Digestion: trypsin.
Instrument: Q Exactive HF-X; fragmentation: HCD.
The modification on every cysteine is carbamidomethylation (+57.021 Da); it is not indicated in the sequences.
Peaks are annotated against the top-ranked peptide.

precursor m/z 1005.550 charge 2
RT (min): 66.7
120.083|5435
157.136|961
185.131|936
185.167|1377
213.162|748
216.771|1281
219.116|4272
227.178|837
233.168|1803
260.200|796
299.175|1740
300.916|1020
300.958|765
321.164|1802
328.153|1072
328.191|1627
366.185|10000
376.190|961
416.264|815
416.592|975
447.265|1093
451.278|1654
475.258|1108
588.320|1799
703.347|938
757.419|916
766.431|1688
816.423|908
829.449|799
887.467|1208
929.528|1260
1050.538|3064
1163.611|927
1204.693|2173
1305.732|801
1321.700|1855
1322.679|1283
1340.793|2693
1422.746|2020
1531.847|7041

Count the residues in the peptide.
Peptide length = 18 residues.

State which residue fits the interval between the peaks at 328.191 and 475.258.
Subtraction gives 147.067, which matches the residue mass of phenylalanine (F) (147.068).

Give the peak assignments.
immonium F (120.08); a2 (185.17); b2 (213.16); b3 (328.19); int DFL (376.19); y3 (416.26); a4 (447.27); b4 (475.26); y5 (588.32); y6 (703.35); y7 (816.42); b8-H2O (829.45); y8 (887.47); y9 (1050.54); y10 (1163.61); y12 (1321.70); b13 (1422.75)

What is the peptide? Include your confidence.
{"IVDFLTGTIYAIN(deam)GDIQR": "firm"}

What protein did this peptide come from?
Cell division protein SepF (sepF, A0AAW9K9C4, Carnobacterium maltaromaticum), residues 119 to 136.

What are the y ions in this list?
y3, y5, y6, y7, y8, y9, y10 and y12.

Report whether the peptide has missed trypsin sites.
Zero missed sites.